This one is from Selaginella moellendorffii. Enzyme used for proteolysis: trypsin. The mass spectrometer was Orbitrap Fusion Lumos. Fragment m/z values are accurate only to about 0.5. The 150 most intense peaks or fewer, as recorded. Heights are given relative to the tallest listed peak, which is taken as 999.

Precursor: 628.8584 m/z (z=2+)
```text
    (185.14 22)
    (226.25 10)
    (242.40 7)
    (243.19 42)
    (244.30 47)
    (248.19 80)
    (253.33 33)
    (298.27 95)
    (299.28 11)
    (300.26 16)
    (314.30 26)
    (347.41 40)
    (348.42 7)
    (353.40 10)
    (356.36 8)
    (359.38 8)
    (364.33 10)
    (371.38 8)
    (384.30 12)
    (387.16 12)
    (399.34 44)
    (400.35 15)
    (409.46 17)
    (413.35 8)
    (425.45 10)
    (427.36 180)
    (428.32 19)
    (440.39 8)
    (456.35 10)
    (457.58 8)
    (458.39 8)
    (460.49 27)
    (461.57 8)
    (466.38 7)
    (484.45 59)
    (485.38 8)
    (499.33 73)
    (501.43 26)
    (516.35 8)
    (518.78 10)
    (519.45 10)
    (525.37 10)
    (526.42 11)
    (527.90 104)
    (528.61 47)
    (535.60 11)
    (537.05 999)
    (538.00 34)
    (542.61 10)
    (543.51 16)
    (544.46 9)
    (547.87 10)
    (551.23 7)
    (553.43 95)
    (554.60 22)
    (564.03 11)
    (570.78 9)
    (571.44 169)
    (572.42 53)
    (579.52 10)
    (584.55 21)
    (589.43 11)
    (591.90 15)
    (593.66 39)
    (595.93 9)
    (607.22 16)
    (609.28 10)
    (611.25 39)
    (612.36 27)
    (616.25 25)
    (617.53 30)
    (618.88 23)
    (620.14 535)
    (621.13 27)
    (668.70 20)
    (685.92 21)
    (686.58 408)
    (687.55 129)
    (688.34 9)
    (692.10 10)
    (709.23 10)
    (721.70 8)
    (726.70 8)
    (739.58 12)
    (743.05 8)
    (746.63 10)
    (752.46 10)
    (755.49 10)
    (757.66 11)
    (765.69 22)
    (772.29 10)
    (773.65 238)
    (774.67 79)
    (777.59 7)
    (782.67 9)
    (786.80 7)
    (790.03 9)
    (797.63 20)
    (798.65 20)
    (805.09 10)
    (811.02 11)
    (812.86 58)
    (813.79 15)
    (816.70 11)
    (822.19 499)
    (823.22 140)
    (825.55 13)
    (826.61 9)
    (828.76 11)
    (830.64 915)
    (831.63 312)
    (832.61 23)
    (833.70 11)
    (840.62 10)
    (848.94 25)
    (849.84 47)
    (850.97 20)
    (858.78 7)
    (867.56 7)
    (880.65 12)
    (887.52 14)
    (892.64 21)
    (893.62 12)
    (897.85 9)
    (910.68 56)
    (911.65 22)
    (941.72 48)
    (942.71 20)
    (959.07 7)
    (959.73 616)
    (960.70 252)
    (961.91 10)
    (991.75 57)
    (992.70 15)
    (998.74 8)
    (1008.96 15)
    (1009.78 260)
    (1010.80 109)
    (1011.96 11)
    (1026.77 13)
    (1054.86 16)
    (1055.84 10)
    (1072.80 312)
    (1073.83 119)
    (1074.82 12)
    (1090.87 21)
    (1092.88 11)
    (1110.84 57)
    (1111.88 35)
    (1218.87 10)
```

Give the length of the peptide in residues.
A total of 12 residues.

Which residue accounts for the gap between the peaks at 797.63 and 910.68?
The interval measures 113.05 and matches leucine or isoleucine (L/I), residue mass 113.08.

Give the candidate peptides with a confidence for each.
ALLEGSPELVTK 99%

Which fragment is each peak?
m/z 537.05: y_10++
m/z 830.64: y_8
m/z 959.73: y_9
m/z 620.14: prec-H2O++
m/z 686.58: y_6
m/z 1072.80: y_10
m/z 831.63: y_8 M+1
m/z 1009.78: b_10
m/z 960.70: y_9 M+1
m/z 773.65: y_7
m/z 427.36: b_4
m/z 571.44: b_6
m/z 687.55: y_6 M+1
m/z 1073.83: y_10 M+1
m/z 1010.80: b_10 M+1
m/z 527.90: y_10-H2O++
m/z 298.27: b_3
m/z 553.43: b_6-H2O
m/z 248.19: y_2
m/z 774.67: y_7 M+1
m/z 484.45: b_5
m/z 991.75: b_10-H2O
m/z 1110.84: b_11
m/z 910.68: b_9
m/z 941.72: y_9-H2O
m/z 399.34: a_4
m/z 347.41: y_3
m/z 593.66: y_11++
m/z 1111.88: b_11 M+1
m/z 460.49: y_4
m/z 911.65: b_9 M+1
m/z 554.60: b_6-H2O M+1
m/z 185.14: b_2
m/z 892.64: b_9-H2O
m/z 797.63: b_8
m/z 428.32: b_4 M+1
m/z 992.70: b_10-H2O M+1
m/z 893.62: b_9-H2O M+1
m/z 461.57: y_4 M+1
m/z 485.38: b_5 M+1